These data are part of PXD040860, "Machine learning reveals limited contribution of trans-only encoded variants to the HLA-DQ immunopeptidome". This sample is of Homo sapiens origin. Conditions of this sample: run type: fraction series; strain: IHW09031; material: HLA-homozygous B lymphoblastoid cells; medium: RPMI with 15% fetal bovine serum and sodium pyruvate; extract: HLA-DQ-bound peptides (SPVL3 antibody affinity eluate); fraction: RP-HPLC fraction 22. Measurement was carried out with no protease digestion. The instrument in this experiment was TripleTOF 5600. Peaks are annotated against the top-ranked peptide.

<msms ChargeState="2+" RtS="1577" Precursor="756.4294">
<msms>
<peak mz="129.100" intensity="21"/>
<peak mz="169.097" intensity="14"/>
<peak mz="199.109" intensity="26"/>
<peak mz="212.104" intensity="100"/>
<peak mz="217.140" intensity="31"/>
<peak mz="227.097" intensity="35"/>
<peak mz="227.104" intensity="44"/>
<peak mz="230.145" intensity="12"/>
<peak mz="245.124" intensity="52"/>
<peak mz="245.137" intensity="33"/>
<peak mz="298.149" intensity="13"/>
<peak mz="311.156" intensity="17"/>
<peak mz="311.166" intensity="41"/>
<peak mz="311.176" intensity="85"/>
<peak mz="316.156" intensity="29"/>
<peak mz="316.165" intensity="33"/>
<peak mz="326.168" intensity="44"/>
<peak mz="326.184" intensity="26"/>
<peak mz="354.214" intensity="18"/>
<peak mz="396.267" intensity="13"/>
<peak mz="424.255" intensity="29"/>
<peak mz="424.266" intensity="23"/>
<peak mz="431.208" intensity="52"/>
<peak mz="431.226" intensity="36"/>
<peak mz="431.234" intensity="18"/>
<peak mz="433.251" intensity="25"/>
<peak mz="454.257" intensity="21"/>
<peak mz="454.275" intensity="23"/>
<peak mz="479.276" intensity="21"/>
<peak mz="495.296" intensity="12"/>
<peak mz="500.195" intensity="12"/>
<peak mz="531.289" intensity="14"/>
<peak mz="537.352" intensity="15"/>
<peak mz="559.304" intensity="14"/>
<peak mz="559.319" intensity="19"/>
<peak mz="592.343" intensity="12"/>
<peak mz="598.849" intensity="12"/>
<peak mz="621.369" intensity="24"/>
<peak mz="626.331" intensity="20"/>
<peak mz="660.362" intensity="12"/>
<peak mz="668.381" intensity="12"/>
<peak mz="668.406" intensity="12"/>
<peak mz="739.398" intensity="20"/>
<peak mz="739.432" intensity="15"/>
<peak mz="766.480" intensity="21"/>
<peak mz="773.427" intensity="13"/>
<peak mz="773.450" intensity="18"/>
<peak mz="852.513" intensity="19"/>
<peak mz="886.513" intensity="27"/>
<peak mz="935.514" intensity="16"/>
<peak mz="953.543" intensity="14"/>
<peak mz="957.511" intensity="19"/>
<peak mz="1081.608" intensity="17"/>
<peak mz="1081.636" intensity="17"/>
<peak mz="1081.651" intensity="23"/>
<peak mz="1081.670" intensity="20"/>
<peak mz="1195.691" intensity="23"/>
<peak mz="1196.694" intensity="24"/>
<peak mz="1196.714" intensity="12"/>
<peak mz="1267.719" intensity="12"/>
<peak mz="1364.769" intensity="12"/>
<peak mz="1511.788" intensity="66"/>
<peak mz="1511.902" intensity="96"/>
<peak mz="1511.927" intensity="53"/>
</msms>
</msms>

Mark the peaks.
245.12 [b2], 316.16 [y3-H2O], 316.17 [b3], 326.17 [int. PEV], 424.26 [int. PNVI], 431.21 [y4], 559.30 [y5], 592.34 [int. PAPNVI], 598.85 [y11^2], 626.33 [b6], 660.36 [y6], 773.45 [y7], 852.51 [b8], 886.51 [y8], 953.54 [b9], 1081.64 [b10], 1196.69 [y11], 1267.72 [y12], 1364.77 [y13]

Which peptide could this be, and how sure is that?
FPAPNVILTKPEVS
Match confidence: 0.99

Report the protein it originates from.
Intercellular adhesion molecule 1 (ICAM1, P05362), residues 310 to 323.

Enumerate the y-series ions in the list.
y4, y5, y6, y7, y8, y11, y12 and y13.

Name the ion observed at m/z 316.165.
m/z 316.165 represents b3, namely the first 3 residues (FPA), charge 1+.

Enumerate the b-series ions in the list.
b2, b3, b6, b8, b9 and b10.